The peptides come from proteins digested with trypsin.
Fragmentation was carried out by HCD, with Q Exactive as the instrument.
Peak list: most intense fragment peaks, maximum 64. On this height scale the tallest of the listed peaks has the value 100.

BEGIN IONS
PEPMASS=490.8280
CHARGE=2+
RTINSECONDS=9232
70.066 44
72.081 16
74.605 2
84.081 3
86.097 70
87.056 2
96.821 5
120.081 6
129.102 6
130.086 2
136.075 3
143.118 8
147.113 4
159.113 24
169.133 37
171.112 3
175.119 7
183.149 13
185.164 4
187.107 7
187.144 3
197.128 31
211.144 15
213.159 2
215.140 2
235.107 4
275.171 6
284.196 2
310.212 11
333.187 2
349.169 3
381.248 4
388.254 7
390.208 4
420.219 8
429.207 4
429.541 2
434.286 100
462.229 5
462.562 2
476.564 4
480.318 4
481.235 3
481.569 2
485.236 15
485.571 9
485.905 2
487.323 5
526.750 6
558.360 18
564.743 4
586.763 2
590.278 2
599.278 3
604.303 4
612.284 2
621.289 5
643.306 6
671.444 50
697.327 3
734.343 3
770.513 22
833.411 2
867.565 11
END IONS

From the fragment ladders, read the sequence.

With a charge of 2+, the precursor at m/z 490.8280 amounts to 979.641 Da as a neutral molecule.

y series read C-terminus first; origin at water plus a proton (19.018):
y1 147.113: +128.095 = K
y 275.171: +128.058 = a gap (could be Q, or A + G, in either order)
y 388.254: +113.083 = L/I
y 487.323: +99.069 = V
y 558.360: +71.037 = A
y 671.444: +113.084 = L/I
y 770.513: +99.069 = V
y 867.565: +97.052 = P
Step from the last y ion to MH+: 113.08 = L/I

b series read N-terminus first; origin at a proton (1.007):
b2 211.144: +210.137 = a gap (could be L/I + P, in either order)
b3 310.212: +99.068 = V

Combined: LPVLAVL[gap 128.058]K. These steps give only the mass of each gap. Mass does not tell L from I, so L stands for either.

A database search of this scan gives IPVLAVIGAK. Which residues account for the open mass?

GA accounts for the 128.058 gap (calc. 128.059).
Total: 979.643 Da calculated, 979.641 Da from the precursor.

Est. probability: 99%
Assigned peaks: 70.066 is immonium P | 72.081 is immonium V | 84.081 is immonium K-NH3 | 86.097 is immonium L/I | 129.102 is y1-H2O | 130.086 is y1-NH3 | 143.118 is int. AV-CO | 147.113 is y1 | 169.133 is int. PV-CO | 171.112 is int. AV | 183.149 is a2 | 185.164 is int. VL-CO | 197.128 is int. PV | 211.144 is b2 | 213.159 is int. VL | 275.171 is y3 | 284.196 is int. VLA | 310.212 is b3 | 381.248 is int. PVLA | 388.254 is y4 | 434.286 is y9++ | 480.318 is int. PVLAV | 487.323 is y5 | 558.360 is y6 | 671.444 is y7 | 770.513 is y8 | 867.565 is y9